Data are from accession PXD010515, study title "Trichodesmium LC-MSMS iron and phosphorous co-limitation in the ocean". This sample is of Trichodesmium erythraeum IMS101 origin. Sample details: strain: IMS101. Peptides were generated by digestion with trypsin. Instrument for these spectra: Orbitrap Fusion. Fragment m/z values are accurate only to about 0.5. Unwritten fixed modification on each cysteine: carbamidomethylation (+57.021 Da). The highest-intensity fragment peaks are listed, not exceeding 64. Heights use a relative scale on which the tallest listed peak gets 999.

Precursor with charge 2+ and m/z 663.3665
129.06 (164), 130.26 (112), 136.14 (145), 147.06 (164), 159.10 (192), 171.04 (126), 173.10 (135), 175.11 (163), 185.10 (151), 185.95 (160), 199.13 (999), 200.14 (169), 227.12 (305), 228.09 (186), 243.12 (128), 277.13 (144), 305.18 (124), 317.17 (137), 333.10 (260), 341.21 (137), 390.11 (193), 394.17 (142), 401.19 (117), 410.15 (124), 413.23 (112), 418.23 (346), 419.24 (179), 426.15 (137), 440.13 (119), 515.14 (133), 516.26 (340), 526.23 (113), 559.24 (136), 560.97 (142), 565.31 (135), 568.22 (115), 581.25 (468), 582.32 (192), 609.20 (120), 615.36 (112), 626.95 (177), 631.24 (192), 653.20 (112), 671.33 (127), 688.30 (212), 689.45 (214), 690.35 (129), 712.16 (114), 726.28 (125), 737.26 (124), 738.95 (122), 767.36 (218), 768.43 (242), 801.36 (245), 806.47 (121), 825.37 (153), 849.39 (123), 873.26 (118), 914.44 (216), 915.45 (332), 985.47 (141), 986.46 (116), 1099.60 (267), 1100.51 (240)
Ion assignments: 199.13 a(2), 581.25 y(5), 418.23 y(4), 227.12 b(2), 1099.60 y(9), 767.36 y(6), 914.44 y(7), 159.10 W immonium, 582.32 y(5) isotope, 147.06 y(1), 129.06 y(1)-H2O, 136.14 Y immonium, 394.17 b(4)-H2O, 985.47 y(8), 341.21 b(3), 317.17 y(3), 559.24 b(5), 243.12 y(2)-NH3, 401.19 y(4)-NH3
Match: LINAFWYTGLK
Estimated probability: 99%
PTMs: none; Cleavages seen: 8 of 10; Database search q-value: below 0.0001; Source protein: NYN domain-containing protein (Tery_4322, Q10WQ8); Position in protein: 44-54; Measured neutral mass: 1324.718 Da